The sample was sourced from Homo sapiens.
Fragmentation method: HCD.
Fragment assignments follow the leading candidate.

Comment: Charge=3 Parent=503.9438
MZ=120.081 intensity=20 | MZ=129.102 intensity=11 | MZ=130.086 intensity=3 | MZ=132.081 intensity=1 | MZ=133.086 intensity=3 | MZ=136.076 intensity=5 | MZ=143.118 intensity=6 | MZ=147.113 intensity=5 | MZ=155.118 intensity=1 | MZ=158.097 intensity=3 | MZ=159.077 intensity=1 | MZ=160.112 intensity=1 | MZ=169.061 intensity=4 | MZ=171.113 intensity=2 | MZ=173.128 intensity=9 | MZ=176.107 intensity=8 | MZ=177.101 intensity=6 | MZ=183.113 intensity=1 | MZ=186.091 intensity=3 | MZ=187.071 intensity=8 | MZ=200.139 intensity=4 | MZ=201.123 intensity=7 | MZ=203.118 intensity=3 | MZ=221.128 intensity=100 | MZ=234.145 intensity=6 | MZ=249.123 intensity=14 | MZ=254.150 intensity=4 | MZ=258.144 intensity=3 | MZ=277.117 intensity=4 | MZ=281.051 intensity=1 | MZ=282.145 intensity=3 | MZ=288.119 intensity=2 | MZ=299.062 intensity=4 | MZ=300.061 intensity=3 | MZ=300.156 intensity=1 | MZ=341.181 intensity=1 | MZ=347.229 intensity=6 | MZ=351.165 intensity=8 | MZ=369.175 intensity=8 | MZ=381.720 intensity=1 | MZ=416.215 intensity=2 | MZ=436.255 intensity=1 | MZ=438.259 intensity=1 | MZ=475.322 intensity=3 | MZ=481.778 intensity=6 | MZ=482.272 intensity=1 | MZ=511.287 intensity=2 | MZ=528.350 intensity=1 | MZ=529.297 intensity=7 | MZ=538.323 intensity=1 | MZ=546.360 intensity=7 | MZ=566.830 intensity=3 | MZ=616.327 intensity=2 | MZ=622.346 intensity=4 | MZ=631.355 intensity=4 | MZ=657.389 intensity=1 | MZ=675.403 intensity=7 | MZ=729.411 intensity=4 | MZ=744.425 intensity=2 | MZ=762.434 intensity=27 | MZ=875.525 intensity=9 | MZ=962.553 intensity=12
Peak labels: {"347.229": "y3", "475.322": "y4", "546.360": "y5", "675.403": "y6", "762.434": "y7", "381.720": "y7++", "875.525": "y8", "438.259": "y8++", "962.553": "y9", "481.778": "y9++", "538.323": "y10++", "566.830": "y11++", "631.355": "y12++", "249.123": "b2", "201.123": "y2-H2O", "528.350": "y5-H2O", "657.389": "y6-H2O", "744.425": "y7-H2O", "622.346": "y12-H2O++", "221.128": "a2", "143.118": "internal-GL-CO", "159.077": "internal-EG-CO", "169.061": "internal-EG-H2O", "171.113": "internal-GL", "187.071": "internal-EG", "200.139": "internal-AK", "258.144": "internal-GLS", "277.117": "internal-FE", "282.145": "internal-EGL-H2O", "288.119": "internal-SEA", "300.156": "internal-EGL", "416.215": "internal-SEAK", "120.081": "imm(F)"}
Assignment: TFEGLSLSEAKKLS, 99%
Precursor error: +0.6 ppm
Share of listed intensity explained: 70%
Bonds covered: 10 of 13
Measured neutral mass: 1508.810 Da
Residues the ladder does not order: T1-F2, K12-S14